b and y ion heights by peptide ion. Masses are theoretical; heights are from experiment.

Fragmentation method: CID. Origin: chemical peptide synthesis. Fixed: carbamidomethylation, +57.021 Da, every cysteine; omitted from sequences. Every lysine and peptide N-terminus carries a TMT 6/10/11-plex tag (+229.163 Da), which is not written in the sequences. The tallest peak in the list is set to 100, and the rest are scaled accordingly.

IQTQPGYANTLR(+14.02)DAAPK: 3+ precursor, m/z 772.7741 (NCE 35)
343.254;18 <b1>
376.276;9 <y1>
450.777;1 <y6++>
471.313;18 <b2>
473.328;74 <y2>
507.319;5 <y7++>
544.366;16 <y3>
557.843;2 <y8++>
572.361;14 <b3>
614.864;2 <y9++>
615.403;39 <y4>
650.383;5 <y10++>
700.419;59 <b4>
730.430;25 <y5>
731.914;11 <y11++>
760.425;6 <y12++>
793.946;4 <b12++>
797.472;1 <b5>
808.952;100 <y13++>
851.460;61 <b13++>
854.493;9 <b6>
872.981;22 <y14++>
886.978;9 <b14++>
900.546;4 <y6>
922.497;29 <b15++>
923.505;46 <y15++>
971.023;6 <b16++>
987.534;62 <y16++>
1017.557;10 <b7>
1088.594;9 <b8>
1114.678;1 <y8>
1202.637;3 <b9>
1228.721;2 <y9>
1299.758;1 <y10>
1303.684;4 <b10>
1416.768;5 <b11>
1462.822;3 <y11>
1616.896;5 <y13>
1843.986;2 <b15>

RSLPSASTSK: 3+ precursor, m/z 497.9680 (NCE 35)
188.642;3 <y1++>
193.639;4 <b1++>
232.158;1 <y2++>
237.155;12 <b2++>
282.681;4 <y3++>
293.697;10 <b3++>
326.197;4 <y4++>
342.224;10 <b4++>
361.716;3 <y5++>
376.276;58 <y1>
385.740;26 <b5++>
386.271;8 <b1>
405.232;8 <y6++>
421.258;42 <b6++>
453.758;20 <y7++>
463.308;100 <y2>
464.774;77 <b7++>
473.303;23 <b2>
510.300;4 <y8++>
515.298;19 <b8++>
553.816;3 <y9++>
558.814;22 <b9++>
564.355;47 <y3>
586.387;8 <b3>
651.387;41 <y4>
683.440;6 <b4>
722.425;15 <y5>
770.472;9 <b5>
809.457;4 <y6>
841.509;12 <b6>
906.509;5 <y7>
928.541;7 <b7>
1019.593;3 <y8>

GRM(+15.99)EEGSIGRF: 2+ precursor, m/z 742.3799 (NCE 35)
443.293;7 <b2>
492.293;3 <y4>
579.325;1 <y5>
590.328;3 <b3>
599.288;1 <y10++>
636.346;100 <y6>
659.840;44 <b10++>
719.371;22 <b4>
765.389;24 <y7>
848.413;19 <b5>
894.432;4 <y8>
1041.467;6 <y9>

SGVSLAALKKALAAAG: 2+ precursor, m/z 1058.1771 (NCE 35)
374.224;3 <b2>
473.292;5 <b3>
560.324;7 <b4>
643.416;2 <b9++>
673.408;8 <b5>
686.458;2 <y10++>
721.977;2 <y11++>
744.445;12 <b6>
778.519;2 <y12++>
815.482;12 <b7>
822.035;46 <y13++>
830.530;9 <y7>
857.563;70 <b11++>
871.569;2 <y14++>
900.080;13 <y15++>
914.105;57 <b12++>
928.567;8 <b8>
949.624;64 <b13++>
985.142;100 <b14++>
1020.661;72 <b15++>
1187.788;10 <y8>
1285.824;8 <b9>
1300.872;7 <y9>
1371.909;9 <y10>
1442.946;8 <y11>
1556.030;2 <y12>
1643.082;5 <b10>
1742.130;2 <y14>
1799.152;1 <y15>

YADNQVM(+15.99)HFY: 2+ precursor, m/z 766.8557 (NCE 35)
329.150;4 <y2>
393.234;3 <b1>
464.271;2 <b2>
466.208;17 <y3>
570.743;38 <y9++>
579.298;44 <b3>
602.785;99 <b8++>
613.244;12 <y4>
676.319;100 <b9++>
693.341;3 <b4>
712.312;3 <y5>
821.399;12 <b5>
920.468;34 <b6>
954.414;22 <y7>
1067.503;43 <b7>
1069.441;2 <y8>
1140.478;4 <y9>
1204.562;6 <b8>